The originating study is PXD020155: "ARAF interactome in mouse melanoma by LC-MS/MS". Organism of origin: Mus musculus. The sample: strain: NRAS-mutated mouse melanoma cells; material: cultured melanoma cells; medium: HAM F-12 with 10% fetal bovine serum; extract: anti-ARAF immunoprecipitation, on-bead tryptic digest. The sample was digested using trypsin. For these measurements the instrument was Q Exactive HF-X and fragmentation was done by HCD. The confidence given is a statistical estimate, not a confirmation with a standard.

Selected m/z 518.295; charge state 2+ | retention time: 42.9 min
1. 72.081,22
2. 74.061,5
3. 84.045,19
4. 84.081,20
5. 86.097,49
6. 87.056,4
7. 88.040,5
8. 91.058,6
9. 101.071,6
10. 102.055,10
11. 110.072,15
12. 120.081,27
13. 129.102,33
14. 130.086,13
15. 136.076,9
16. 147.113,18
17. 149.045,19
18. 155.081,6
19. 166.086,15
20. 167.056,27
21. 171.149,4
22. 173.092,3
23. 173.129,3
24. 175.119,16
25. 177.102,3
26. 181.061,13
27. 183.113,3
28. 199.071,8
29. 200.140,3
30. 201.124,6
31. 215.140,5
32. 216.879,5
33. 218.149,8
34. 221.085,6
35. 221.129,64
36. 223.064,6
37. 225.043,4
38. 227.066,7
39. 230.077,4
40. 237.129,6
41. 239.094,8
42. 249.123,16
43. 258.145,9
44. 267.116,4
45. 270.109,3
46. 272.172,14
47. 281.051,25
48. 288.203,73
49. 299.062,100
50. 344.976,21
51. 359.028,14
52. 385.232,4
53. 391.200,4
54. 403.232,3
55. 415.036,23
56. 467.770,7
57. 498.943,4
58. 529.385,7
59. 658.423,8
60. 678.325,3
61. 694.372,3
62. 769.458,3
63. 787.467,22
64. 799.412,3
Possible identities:
#1 TFEELRLK (very strong, 98%)
Modifications: none
Formula: C47H78N12O14
Share of listed intensity explained: 37%
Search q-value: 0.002
Protein: ATP-dependent RNA helicase DDX25 (Ddx25, Q9QY15)
Residues: 99-106
Protein's organism: Mus musculus
Measured neutral mass: 1034.575 Da
Order not fixed by the main ion series: L5-L7
Identified fragments: 221.129 (a2), 86.097 (L/I immonium), 129.102 (y1-H2O), 120.081 (F immonium), 787.467 (y6), 84.081 (K-NH3 immonium), 84.045 (E-H2O immonium), 147.113 (y1), 249.123 (b2), 130.086 (y1-NH3), 102.055 (E immonium), 658.423 (y5), 467.770 (y7^2), 529.385 (y4), 74.061 (a1), 385.232 (y6-H2O^2), 769.458 (y6-H2O)